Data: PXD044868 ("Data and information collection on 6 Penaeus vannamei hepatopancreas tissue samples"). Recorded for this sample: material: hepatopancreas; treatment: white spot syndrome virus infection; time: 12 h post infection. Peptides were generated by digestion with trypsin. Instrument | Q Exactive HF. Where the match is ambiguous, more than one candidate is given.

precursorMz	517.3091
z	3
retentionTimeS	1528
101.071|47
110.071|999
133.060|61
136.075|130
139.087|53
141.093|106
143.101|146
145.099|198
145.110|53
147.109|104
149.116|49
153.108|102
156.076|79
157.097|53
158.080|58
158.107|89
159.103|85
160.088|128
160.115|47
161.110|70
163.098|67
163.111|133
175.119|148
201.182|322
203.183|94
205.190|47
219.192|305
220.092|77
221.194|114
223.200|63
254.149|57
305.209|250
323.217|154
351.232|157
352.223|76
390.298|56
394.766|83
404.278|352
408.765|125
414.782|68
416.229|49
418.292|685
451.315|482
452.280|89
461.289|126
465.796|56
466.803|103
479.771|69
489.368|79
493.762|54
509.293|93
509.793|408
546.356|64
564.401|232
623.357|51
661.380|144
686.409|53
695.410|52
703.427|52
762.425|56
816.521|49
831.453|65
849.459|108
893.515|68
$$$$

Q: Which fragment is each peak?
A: [(451.315, "y1"), (564.401, "y2"), (351.232, "y3++"), (418.292, "b1"), (546.356, "b2"), (661.380, "b3"), (762.425, "b4"), (849.459, "b5"), (493.762, "b6++"), (831.453, "b5-H2O"), (390.298, "a1"), (101.071, "Q immonium"), (110.071, "H immonium"), (305.209, "intact tag")]

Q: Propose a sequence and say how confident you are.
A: (+304.21)-IQDTSHLK(+304.21)
Assignment confidence: 99%